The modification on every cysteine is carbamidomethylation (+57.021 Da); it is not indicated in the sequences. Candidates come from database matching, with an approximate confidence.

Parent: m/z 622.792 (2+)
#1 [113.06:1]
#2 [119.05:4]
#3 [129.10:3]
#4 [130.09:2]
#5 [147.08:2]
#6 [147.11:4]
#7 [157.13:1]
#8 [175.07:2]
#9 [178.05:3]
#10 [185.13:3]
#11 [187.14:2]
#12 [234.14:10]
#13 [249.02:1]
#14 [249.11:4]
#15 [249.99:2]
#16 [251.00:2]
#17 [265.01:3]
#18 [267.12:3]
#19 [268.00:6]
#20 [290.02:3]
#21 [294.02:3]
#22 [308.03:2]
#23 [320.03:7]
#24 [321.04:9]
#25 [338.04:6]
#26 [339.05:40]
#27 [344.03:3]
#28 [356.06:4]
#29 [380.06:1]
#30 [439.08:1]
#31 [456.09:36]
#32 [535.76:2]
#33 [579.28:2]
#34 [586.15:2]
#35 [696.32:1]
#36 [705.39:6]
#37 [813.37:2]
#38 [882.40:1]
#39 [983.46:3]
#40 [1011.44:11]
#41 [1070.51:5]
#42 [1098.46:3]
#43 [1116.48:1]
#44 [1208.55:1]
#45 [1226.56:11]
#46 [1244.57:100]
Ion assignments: y1 +K = 147.11, y2 +S = 234.14, y6 = 813.37, y9 +SGL = 1070.51, y9^2 = 535.76, y10^2 +S = 579.28, b2 +SS = 175.07, b7 = 696.32, b8 +W = 882.40, b9 +E = 1011.44, b10 +S = 1098.46, y1-18 = 129.10, y1-17 = 130.09, a2 = 147.08, precursor = 1244.57
Peptide: SSSGLLEWESK with a sodium ion in place of a proton (+21.982 Da) (unlocalised) 40% / something else 60%

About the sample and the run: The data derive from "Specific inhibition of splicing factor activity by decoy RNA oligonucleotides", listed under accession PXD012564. The origin of the sample is Homo sapiens. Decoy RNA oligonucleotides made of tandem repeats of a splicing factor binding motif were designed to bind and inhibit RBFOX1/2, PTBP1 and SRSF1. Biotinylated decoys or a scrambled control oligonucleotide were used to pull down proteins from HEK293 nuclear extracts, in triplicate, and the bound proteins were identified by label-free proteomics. The protease here was trypsin. Tandem mass spectra were obtained on Q Exactive. Note that fragments of known charge are reported as if singly charged.